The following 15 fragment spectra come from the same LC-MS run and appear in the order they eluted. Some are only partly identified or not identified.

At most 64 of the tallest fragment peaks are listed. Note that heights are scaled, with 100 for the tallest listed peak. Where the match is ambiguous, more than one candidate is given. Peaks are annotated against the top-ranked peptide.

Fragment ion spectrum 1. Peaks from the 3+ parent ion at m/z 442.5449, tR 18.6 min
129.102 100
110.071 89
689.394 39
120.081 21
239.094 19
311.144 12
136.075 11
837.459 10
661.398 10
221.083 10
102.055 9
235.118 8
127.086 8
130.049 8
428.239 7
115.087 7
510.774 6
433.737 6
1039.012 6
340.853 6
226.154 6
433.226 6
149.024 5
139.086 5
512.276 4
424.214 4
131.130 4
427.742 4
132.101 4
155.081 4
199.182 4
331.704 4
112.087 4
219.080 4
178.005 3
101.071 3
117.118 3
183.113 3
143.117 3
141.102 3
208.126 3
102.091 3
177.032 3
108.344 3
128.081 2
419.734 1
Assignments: no ion series assigned
Sequence: no peptide assigned

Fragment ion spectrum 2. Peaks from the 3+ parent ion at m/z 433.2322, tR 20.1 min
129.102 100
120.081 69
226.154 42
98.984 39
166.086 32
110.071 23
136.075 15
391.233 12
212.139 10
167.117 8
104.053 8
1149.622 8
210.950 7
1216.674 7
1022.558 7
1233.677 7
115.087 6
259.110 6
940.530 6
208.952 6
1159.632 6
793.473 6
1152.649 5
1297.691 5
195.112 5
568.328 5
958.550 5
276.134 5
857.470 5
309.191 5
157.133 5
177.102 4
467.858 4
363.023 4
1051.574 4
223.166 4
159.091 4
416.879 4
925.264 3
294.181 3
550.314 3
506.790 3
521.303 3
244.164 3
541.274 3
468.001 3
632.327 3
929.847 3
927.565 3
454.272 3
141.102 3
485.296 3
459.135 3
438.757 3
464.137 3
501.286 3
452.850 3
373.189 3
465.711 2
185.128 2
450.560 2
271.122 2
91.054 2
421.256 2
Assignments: no ion series assigned
Sequence: unknown

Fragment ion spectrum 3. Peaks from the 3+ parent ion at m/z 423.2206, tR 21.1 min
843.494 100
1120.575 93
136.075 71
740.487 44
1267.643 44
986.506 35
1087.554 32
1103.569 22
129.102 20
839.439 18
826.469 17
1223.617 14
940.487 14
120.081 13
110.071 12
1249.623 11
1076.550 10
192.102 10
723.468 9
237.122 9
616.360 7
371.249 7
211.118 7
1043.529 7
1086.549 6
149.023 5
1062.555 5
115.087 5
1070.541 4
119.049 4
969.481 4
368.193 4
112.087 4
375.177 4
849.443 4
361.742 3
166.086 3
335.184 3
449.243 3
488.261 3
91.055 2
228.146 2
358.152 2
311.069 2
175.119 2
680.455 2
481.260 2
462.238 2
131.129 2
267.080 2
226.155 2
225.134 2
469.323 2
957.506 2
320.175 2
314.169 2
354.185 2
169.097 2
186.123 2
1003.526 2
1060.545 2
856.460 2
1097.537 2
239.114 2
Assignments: no ion series assigned
Sequence: none found

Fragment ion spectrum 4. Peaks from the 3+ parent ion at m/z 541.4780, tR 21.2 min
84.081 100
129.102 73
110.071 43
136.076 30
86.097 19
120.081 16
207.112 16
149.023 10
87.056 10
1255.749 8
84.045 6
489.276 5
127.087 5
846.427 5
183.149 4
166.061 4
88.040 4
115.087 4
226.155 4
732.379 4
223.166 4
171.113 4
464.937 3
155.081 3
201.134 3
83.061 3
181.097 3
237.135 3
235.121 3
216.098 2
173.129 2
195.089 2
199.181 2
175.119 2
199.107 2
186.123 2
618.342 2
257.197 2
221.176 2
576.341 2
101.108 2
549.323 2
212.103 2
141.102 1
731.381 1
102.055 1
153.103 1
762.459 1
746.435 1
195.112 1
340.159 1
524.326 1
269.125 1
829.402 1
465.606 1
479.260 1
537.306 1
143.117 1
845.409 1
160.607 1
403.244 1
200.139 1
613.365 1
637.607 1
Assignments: no ion series assigned
Sequence: unassigned

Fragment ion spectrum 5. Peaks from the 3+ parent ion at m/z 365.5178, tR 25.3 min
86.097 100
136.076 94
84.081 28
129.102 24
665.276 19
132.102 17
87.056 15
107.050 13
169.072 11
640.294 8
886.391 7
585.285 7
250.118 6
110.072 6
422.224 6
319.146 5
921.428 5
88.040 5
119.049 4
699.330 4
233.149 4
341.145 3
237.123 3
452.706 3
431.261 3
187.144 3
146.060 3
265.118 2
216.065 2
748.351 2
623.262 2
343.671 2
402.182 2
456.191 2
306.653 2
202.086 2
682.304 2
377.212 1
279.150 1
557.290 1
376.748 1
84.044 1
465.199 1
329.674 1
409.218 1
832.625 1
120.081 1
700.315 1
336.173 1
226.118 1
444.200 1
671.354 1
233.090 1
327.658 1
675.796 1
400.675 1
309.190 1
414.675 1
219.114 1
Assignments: no ion series assigned
Sequence: unidentified

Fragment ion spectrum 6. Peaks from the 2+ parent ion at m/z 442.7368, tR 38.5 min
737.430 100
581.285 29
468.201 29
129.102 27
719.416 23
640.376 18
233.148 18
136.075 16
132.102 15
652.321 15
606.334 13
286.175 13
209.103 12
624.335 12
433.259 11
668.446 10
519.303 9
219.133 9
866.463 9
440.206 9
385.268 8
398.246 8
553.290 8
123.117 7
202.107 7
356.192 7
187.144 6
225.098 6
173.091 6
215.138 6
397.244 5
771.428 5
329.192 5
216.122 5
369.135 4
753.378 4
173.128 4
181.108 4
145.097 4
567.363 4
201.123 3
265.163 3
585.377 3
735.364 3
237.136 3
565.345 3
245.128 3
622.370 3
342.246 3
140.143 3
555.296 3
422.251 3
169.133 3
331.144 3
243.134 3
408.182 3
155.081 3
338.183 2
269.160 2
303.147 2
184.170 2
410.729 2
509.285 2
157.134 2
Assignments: b6+ 581.285, b5+ 468.201, y2+ 233.148, y1+ 132.102, b7+ 652.321, y3-H2O+ 286.175, b2+ 209.103, a5+ 440.206, a6+ 553.290, y2-H2O+ 215.138, b4+ 369.135, a2+ 181.108, b8-H2O+ 735.364, ACGV internal 331.144
Sequence: HACGVIATI - 0.95

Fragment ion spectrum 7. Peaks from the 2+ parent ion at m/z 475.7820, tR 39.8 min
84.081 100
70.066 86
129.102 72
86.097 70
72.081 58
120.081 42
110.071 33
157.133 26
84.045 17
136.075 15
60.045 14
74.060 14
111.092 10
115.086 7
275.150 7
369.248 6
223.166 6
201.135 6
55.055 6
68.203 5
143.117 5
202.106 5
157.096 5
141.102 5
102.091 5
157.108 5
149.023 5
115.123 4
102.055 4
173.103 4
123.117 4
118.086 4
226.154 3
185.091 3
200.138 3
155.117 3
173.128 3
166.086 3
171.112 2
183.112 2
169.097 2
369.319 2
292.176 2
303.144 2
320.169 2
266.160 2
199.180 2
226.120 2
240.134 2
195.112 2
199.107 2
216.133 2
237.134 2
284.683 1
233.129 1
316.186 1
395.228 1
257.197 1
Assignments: no ion series assigned
Sequence: no reliable match

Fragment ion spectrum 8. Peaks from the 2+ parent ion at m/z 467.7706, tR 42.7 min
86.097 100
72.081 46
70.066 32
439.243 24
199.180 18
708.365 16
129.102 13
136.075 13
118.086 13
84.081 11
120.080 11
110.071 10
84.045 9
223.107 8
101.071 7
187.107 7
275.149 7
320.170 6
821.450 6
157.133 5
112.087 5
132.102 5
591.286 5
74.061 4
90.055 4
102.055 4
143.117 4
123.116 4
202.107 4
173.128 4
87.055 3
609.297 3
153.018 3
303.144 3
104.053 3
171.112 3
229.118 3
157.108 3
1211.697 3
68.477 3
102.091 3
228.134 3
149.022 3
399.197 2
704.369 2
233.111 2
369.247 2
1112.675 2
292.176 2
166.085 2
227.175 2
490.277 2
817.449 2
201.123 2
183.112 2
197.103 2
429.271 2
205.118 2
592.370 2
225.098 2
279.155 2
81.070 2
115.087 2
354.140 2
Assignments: imm(L/I) 86.097, imm(V) 72.081, a2+ 199.180, y6+ 708.365, imm(Y) 136.075, y1+ 118.086, y7+ 821.450, imm(R-NH3) 112.087, LG-CO internal 143.117, LG internal 171.112, y2+ 233.111, b2+ 227.175, b7+ 817.449
Sequence: LLGRVYDV - 0.45

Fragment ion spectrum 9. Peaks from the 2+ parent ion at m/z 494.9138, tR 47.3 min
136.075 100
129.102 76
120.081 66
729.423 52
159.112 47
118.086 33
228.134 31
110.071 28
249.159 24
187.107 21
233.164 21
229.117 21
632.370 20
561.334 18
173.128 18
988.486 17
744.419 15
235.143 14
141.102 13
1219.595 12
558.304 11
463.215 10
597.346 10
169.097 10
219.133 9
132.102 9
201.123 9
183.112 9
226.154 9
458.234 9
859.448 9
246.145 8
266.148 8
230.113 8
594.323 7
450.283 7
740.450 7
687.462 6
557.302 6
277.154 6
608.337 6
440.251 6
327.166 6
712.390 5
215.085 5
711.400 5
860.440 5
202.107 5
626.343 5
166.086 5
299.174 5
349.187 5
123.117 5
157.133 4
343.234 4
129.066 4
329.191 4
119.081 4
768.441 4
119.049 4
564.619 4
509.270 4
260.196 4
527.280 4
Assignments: no ion series assigned
Sequence: unidentified

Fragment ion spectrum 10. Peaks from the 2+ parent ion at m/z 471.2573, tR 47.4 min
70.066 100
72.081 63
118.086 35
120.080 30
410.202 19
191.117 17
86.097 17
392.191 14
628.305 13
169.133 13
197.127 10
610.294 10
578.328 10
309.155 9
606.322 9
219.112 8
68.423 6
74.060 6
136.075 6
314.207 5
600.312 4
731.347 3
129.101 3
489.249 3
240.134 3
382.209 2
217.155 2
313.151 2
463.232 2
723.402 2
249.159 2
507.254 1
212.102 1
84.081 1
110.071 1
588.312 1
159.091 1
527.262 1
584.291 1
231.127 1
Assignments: imm(P) 70.066, imm(V) 72.081, y1+ 118.086, imm(F) 120.080, PPNT internal 410.202, a2+ 191.117, b6+ 628.305, PV-CO internal 169.133, PV internal 197.127, b6-H2O+ 610.294, PPN internal 309.155, PPNTPV internal 606.322, b2+ 219.112, imm(T) 74.060, y3+ 314.207, a6+ 600.312, y2+ 217.155, PNT internal 313.151, y7+ 723.402, PPNTP internal 507.254, PN internal 212.102, b5+ 527.262
Sequence: FAPPNTPVV - 0.85

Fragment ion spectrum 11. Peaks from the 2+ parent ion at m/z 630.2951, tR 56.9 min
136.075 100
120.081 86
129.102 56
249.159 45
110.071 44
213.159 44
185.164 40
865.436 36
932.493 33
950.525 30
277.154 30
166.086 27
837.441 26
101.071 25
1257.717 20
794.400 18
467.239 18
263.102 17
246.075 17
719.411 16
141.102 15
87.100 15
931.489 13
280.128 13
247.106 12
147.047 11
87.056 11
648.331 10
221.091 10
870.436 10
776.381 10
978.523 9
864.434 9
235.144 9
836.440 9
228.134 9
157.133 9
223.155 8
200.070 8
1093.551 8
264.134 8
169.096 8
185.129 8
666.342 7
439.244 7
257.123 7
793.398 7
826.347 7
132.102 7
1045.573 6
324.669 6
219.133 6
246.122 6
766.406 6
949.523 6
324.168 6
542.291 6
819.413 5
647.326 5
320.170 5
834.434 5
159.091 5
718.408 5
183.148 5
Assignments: no ion series assigned
Sequence: no reliable match

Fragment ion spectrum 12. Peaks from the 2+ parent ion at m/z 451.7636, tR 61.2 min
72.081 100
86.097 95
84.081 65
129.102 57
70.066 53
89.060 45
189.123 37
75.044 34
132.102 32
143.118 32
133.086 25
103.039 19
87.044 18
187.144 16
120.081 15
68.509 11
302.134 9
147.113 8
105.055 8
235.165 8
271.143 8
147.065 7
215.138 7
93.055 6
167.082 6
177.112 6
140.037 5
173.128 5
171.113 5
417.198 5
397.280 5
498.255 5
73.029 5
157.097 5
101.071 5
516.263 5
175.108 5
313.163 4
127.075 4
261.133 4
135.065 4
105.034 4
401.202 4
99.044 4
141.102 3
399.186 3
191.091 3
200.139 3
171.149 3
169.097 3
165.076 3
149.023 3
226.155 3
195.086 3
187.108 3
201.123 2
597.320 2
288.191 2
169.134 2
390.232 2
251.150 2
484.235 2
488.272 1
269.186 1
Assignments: imm(V) 72.081, imm(L/I) 86.097, y2+ 189.123, y1+ 132.102, a2+ 187.144, SDV internal 302.134, b2+ 215.138, y2-H2O+ 171.113, b4+ 417.198, b5-H2O+ 498.255, b5+ 516.263, SDVV internal 401.202, b4-H2O+ 399.186, b6-H2O+ 597.320, y3+ 288.191, a5+ 488.272
Sequence: TLSDVVVGL - 0.90

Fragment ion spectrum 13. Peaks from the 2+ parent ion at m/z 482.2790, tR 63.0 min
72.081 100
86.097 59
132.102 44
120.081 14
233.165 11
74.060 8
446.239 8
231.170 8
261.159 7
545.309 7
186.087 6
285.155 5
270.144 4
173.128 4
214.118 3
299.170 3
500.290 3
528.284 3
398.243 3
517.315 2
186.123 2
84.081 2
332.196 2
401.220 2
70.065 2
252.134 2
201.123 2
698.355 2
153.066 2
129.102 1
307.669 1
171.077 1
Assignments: imm(V) 72.081, imm(L/I) 86.097, y1+ 132.102, imm(F) 120.081, a2+ 233.165, imm(T) 74.060, b4+ 446.239, y2+ 231.170, b2+ 261.159, b5+ 545.309, AN internal 186.087, ANV internal 285.155, TV-CO internal 173.128, NV internal 214.118, LAN internal 299.170, b5-NH3+ 528.284, LANV internal 398.243, a5+ 517.315, NV-CO internal 186.123, b3+ 332.196, TV internal 201.123
Sequence: FLANVSTVL - 0.90

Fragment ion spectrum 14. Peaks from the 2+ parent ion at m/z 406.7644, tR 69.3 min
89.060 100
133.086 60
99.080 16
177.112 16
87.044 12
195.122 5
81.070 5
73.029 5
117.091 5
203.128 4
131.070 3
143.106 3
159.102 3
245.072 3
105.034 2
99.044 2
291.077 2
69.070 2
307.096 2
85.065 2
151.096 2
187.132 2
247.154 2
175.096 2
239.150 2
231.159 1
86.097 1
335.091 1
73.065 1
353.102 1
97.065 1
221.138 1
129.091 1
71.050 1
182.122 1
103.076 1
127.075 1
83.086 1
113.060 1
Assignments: no ion series assigned
Sequence: unknown

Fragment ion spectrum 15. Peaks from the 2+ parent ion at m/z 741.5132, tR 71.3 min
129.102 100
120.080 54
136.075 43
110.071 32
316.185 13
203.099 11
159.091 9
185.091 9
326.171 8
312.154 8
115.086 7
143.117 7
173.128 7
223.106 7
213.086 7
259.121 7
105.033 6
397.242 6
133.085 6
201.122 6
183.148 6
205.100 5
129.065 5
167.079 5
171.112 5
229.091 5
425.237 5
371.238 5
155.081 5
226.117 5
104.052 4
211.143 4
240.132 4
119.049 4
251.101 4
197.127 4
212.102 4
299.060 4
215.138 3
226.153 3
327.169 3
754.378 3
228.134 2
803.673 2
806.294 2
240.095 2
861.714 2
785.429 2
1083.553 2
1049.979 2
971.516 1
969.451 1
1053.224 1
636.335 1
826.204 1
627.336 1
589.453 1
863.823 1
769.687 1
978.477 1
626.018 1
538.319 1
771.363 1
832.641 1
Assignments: no ion series assigned
Sequence: no peptide assigned

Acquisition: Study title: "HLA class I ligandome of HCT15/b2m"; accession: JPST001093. Derived from Homo sapiens. Immunopeptidomics study profiling the HLA class I ligandome (peptides presented by HLA class I) of the colorectal cancer cell line HCT15 carrying beta-2-microglobulin (HCT15/b2m). HLA class I complexes were immunoprecipitated with the W6/32 antibody and the eluted peptides analysed by LC-MS/MS; a single run is deposited. Which protease was used? None; the peptides were measured undigested. Instrument of acquisition: Q Exactive.